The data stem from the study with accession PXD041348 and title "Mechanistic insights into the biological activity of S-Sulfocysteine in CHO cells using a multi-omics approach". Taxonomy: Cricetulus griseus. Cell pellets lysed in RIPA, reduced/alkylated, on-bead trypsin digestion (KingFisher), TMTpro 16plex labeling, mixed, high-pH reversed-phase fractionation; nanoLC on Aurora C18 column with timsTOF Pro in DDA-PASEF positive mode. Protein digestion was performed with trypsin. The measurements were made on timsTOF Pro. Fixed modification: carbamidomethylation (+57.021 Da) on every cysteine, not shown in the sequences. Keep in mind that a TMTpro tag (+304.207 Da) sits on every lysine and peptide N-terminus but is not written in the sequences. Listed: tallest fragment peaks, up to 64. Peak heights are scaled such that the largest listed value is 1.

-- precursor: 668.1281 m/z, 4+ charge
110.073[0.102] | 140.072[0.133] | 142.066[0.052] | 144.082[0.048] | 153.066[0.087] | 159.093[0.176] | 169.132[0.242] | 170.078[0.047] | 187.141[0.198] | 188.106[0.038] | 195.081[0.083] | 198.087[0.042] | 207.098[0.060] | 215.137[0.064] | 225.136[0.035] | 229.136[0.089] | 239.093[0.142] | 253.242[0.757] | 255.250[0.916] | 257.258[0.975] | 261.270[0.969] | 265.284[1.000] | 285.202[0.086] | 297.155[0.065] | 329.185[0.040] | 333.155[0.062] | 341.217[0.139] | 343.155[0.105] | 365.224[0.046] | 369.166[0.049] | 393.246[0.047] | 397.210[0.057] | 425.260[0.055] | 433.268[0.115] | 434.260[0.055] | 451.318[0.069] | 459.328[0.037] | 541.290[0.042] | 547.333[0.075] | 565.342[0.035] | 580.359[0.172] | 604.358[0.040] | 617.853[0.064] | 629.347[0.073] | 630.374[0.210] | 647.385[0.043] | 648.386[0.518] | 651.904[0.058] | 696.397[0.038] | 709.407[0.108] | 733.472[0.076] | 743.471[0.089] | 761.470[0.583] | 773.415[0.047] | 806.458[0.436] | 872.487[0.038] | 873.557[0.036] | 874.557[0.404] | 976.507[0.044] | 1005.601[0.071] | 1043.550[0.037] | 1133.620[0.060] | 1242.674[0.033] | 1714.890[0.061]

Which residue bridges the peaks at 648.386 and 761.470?
Subtraction gives 113.084, which matches the residue mass of leucine or isoleucine (L/I) (113.084).

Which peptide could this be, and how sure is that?
EITLLMQTLNTLSTPEEK
Reliability: 99%
Alternatives: none

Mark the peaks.
434.260: b1, 451.318: y1, 547.333: b2, 580.359: y2, 630.374: b3-H2O, 648.386: b3, 709.407: y3, 733.472: a4, 743.471: b4-H2O, 761.470: b4, 806.458: y4, 874.557: b5, 1005.601: b6

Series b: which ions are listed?
b1, b2, b3, b4, b5 and b6.

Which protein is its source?
Alpha-taxilin (Txlna, G3H949), residues 171 to 188.

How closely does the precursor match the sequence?
The calculated value is m/z 668.1286, and the resulting error is -0.8 ppm.